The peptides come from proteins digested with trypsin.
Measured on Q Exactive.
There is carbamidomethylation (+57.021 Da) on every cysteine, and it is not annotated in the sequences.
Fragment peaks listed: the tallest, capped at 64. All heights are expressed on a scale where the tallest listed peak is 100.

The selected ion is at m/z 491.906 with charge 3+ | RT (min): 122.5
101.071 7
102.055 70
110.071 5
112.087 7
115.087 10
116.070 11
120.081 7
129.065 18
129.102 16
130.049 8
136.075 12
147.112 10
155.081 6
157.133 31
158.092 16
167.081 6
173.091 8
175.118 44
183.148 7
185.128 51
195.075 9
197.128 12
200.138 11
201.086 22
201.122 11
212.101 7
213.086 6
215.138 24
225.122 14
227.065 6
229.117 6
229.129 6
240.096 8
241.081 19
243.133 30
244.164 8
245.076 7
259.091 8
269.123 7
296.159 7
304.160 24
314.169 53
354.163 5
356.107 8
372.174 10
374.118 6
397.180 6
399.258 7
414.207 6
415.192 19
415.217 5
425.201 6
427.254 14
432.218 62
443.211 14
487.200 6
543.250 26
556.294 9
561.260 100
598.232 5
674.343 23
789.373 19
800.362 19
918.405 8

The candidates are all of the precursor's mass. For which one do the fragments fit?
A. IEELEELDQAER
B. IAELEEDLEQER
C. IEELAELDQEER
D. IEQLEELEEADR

Answer: B

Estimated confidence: almost certain
Peak assignments:
  101.071 immonium Q
  102.055 immonium E
  112.087 immonium R-NH3
  157.133 a2
  158.092 y1-NH3
  173.091 internal AE-CO
  175.118 y1
  185.128 b2
  201.086 internal AE
  201.122 internal DL-CO
  215.138 internal EL-CO
  225.122 internal EL-H2O
  227.065 internal ED-H2O
  229.117 internal DL
  241.081 internal EE-H2O
  243.133 internal EL
  245.076 internal ED
  259.091 internal EE
  296.159 b3-H2O
  304.160 y2
  314.169 b3
  354.163 internal ELE-H2O
  356.107 internal EED-H2O
  372.174 internal ELE
  374.118 internal EED
  399.258 a4
  414.207 y3-H2O
  415.192 y3-NH3
  427.254 b4
  432.218 y3
  443.211 internal AELE
  487.200 internal LEED
  543.250 y4-H2O
  556.294 b5
  561.260 y4
  674.343 y5
  789.373 y6
  800.362 b7
  918.405 y7